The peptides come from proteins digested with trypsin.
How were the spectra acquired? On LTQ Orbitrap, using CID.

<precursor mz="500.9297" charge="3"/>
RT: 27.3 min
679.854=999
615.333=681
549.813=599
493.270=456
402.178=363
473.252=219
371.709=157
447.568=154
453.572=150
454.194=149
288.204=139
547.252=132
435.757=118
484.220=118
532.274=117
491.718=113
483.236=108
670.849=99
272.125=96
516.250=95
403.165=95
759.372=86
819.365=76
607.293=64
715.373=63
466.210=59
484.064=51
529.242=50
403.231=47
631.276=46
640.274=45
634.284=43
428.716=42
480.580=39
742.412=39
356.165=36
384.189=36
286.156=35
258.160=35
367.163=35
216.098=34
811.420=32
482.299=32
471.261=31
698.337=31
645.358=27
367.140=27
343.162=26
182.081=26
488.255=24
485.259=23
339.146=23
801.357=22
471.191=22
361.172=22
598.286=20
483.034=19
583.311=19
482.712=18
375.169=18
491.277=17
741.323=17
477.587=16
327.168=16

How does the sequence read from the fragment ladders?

With m/z 500.9297 and charge 3+, the precursor has a neutral mass of 1499.767 Da.

y ions read from the C-terminal end; the starting point is water plus a proton (19.018):
y2 288.204: +269.186 = possibly L/I + R
y3 403.231: +115.027 = D
y4 532.274: +129.043 = E
y5 645.358: +113.084 = L/I
y6 742.412: +97.054 = P
MH+ exceeds the last y ion by 758.36, corresponding to unidentified residues

b series, reading in from the N-terminus, initial value a proton (1.007):
b(n) 272.125: +271.118 = possibly D + R
b(n) 403.165: +131.040 = M
b(n) 516.250: +113.085 = L/I
b(n) 631.276: +115.026 = D
b(n) 759.372: +128.096 = K

These steps get as far as <gap 271.118>MLDKPLED<gap 269.186>, leaving the gaps open. I and L are not distinguished.

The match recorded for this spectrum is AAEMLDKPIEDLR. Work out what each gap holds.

The gap of 271.118 is AAE, calculated 271.117.
The gap of 269.186 is LR, calculated 269.185.
Whole peptide: calculated 1499.765 Da, measured 1499.767.

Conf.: confident, 99%
Fragment ions: [(679.854, "y11++"), (615.333, "y10++"), (549.813, "y9++"), (493.270, "y8++"), (371.709, "y6++"), (453.572, "y11+++"), (288.204, "y2+"), (435.757, "y7++"), (532.274, "y4+"), (670.849, "y11-H2O++"), (272.125, "b3+"), (516.250, "b5+"), (403.165, "b4+"), (759.372, "b7+"), (607.293, "b11++"), (715.373, "y12++"), (403.231, "y3+"), (631.276, "b6+"), (428.716, "b8++"), (742.412, "y6+"), (645.358, "y5+"), (488.255, "a5+"), (485.259, "b9++"), (598.286, "b11-H2O++"), (375.169, "a4+")]